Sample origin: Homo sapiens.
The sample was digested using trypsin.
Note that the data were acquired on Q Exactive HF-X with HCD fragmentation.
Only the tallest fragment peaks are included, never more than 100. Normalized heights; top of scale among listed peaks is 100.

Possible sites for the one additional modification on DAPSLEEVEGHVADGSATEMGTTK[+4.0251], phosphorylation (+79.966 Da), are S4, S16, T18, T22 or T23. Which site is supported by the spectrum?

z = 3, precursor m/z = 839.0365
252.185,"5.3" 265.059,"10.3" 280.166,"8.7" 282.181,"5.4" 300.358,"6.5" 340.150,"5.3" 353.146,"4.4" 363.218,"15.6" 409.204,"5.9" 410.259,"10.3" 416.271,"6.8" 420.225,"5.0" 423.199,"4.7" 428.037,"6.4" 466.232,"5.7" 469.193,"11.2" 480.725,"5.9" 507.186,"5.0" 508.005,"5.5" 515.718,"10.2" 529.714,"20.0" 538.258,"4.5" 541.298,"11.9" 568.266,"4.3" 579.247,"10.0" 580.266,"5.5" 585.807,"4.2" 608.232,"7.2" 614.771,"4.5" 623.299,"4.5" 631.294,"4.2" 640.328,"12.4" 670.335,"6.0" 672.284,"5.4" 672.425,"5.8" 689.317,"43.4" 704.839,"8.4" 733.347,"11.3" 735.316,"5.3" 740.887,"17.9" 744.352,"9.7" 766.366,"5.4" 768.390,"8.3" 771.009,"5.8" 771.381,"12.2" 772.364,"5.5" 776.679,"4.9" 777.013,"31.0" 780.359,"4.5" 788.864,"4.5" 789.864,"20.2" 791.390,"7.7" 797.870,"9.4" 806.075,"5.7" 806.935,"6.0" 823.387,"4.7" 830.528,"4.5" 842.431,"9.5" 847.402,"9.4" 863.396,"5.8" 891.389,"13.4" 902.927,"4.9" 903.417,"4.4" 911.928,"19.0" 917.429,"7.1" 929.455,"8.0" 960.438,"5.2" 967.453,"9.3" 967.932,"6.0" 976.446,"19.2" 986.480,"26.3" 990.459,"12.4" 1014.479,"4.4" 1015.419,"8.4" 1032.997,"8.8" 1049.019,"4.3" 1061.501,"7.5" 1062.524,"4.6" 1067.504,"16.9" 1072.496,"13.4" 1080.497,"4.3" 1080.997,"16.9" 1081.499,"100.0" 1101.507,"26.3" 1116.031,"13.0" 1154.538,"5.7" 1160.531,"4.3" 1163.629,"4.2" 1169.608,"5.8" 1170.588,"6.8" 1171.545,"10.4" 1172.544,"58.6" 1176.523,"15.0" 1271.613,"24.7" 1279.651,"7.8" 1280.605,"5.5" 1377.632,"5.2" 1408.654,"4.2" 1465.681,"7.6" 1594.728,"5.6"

DAPS[+79.9663]LEEVEGHVADGSATEMGTTK[+4.0251], with S4 as the site. Modification at S4 explains y10 at 986.480, y11 at 1101.507 and y12 at 1172.544; modification at S16 does not. Placement on S4 fits y10 at 986.480, y11 at 1101.507 and y12 at 1172.544; placement on T18 does not. Localization to S4 is in line with y10 at 986.480, y11 at 1101.507 and y12 at 1172.544; localization to T22 is not.

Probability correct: 99%
Assignments:
- 252.185: y2
- 353.146: b4-H3PO4
- 410.259: y4
- 423.199: int. VEGH
- 466.232: b5-H3PO4
- 507.186: int. PS[+79.9663]LE
- 541.298: y5
- 623.299: b12-H3PO4²⁺
- 670.335: y6
- 672.284: b12²⁺
- 704.839: y14²⁺
- 733.347: y15²⁺
- 771.381: y7
- 777.013: y22³⁺
- 788.864: y16-H2O²⁺
- 797.870: y16²⁺
- 823.387: b8-H3PO4
- 842.431: y8
- 847.402: y17²⁺
- 902.927: y18-H2O²⁺
- 903.417: y18-NH3²⁺
- 911.928: y18²⁺
- 929.455: y9
- 967.453: y19-H2O²⁺
- 967.932: y19-NH3²⁺
- 976.446: y19²⁺
- 986.480: y10
- 1032.997: y20²⁺
- 1067.504: y21-H3PO4²⁺
- 1101.507: y11
- 1116.031: y22-H3PO4²⁺
- 1154.538: y12-H2O
- 1172.544: y12
- 1271.613: y13
- 1408.654: y14
- 1465.681: y15
- 1594.728: y16